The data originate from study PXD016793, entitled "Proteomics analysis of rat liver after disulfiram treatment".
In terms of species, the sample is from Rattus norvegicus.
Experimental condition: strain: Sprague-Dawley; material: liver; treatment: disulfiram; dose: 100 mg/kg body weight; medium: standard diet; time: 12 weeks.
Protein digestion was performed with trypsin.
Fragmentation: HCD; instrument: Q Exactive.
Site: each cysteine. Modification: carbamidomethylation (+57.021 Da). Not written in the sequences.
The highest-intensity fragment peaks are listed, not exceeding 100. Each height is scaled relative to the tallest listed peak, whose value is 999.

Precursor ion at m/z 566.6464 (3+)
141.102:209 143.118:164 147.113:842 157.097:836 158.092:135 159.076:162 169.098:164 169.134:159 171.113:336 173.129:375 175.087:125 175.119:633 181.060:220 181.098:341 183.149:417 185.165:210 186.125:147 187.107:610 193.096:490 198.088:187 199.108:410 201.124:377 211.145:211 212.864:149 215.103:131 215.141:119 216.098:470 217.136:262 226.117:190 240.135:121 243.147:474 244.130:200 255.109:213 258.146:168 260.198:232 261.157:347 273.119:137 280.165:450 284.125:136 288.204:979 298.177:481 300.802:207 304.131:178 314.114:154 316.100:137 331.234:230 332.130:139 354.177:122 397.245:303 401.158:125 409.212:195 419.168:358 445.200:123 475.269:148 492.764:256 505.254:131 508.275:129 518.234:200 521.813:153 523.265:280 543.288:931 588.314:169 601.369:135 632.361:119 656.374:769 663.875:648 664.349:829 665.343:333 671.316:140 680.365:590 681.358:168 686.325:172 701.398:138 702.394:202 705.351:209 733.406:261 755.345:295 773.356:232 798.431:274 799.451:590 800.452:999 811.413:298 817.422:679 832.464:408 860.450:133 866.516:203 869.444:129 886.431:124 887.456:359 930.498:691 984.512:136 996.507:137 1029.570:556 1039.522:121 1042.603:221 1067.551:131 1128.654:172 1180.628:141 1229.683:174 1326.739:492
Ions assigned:
ion	m/z
y1 +K	147.113
y2 +L	260.198
y3 +A	331.234
y6 +GYE	680.365
y7 +H	817.422
y7++	409.212
y8 +L	930.498
y9 +V	1029.570
y10 +V	1128.654
y11 +T	1229.683
y12 +P	1326.739
y12++	663.875
b2 +VG	157.097
b3 +S	244.130
b3-H2O	226.117
b4-H2O	354.177
int GSQ-H2O	255.109
int GSQ	273.119
int PTV-H2O	280.165
int PTV	298.177
int PTVV	397.245
Match: VGSQPTVVLHGYEALK
Conf.: 0.99
Runners-up: none close
Modifications: none | Theoretical neutral mass: 1696.9148 Da | Bond coverage: 12 of 15 | From protein: Cytochrome P450 2C13, male-specific (Cyp2c13, P20814) | Position in protein: 69-84 | Cleavage: one end was not made by the enzyme